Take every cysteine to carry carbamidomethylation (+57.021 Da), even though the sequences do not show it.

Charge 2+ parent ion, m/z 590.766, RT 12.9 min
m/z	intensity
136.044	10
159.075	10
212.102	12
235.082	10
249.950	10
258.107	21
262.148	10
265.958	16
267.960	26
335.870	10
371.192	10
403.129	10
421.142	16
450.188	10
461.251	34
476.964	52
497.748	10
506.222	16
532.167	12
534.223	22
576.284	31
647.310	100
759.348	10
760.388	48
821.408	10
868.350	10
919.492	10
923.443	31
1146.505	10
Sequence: ADAM(diox)LADAQSR, 90%
PTMs: dioxidation on M4 | Elemental formula: C45H77N15O20S | Theoretical neutral mass: 1179.5190 Da | Measured neutral mass: 1179.517 Da
Annotated peaks: 262.148 [y2] | 461.251 [y4] | 576.284 [y5] | 647.310 [y6] | 760.388 [y7] | 923.443 [y8] | 258.107 [b3] | 421.142 [b4] | 534.223 [b5] | 403.129 [b4-H2O] | 159.075 [a2] | 371.192 [internal LADA]

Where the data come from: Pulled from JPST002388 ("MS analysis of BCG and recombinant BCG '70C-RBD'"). The sample: organism: Mycobacterium bovis BCG; medium: Sauton medium; extract: SDS-PAGE gel band, in-gel trypsin digest. Enzyme: trypsin. The mass spectrometer was TripleTOF 5600.